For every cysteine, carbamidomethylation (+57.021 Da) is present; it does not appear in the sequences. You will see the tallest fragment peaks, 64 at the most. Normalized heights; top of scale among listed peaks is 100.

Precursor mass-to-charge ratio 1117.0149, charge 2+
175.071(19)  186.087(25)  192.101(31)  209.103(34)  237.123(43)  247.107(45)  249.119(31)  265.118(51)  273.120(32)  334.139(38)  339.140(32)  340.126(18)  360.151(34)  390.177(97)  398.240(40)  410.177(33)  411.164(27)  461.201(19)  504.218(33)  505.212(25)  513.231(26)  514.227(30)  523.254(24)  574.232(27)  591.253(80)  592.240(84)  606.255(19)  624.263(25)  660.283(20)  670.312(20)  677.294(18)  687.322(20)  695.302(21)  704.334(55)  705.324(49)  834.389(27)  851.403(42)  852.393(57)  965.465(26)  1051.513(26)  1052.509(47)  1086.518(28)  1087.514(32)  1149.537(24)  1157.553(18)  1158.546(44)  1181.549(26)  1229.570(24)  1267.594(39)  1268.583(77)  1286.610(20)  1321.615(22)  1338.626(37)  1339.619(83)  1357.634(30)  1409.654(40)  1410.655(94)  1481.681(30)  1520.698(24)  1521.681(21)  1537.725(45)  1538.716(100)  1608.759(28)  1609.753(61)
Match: YTSSGQAGAAASESLFISN(+0.98)HAY
Match probability: 0.80
Neutral mass: 2232.015 Da
Fragment annotation: y3 +HAY at 390.177, y4 +N(+0.98) at 505.212, y5 +S at 592.240, y6 +I at 705.324, y7 +F at 852.393, y8 +L at 965.465, y9 +S at 1052.509, y10 +E at 1181.549, y11 +S at 1268.583, y12 +A at 1339.619, y12^2+ at 670.312, y13 +A at 1410.655, y14 +A at 1481.681, y15 +G at 1538.716, y16 +A at 1609.753, b2 +YT at 265.118, b6 at 624.263, b7 +A at 695.302, y5-H2O at 574.232, y7-H2O at 834.389, y12-H2O at 1321.615, y15-H2O at 1520.698, y15-NH3 at 1521.681, b2-H2O at 247.107, b3-H2O at 334.139, b6-H2O at 606.255, b7-H2O at 677.294, a2 at 237.123, int. SS at 175.071, int. GQ at 186.087, int. HA at 209.103, int. SGQ at 273.120, int. SN(+0.98)H at 340.126, int. SSGQ at 360.151, int. SN(+0.98)HA at 411.164

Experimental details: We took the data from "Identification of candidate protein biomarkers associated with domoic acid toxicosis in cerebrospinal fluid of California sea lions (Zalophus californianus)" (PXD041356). Species sampled: Zalophus californianus. Sample details: material: cerebrospinal fluid; setting: stranded animals in rehabilitation, collected post-mortem. Protease used: trypsin. For these measurements the instrument was Orbitrap Fusion Lumos.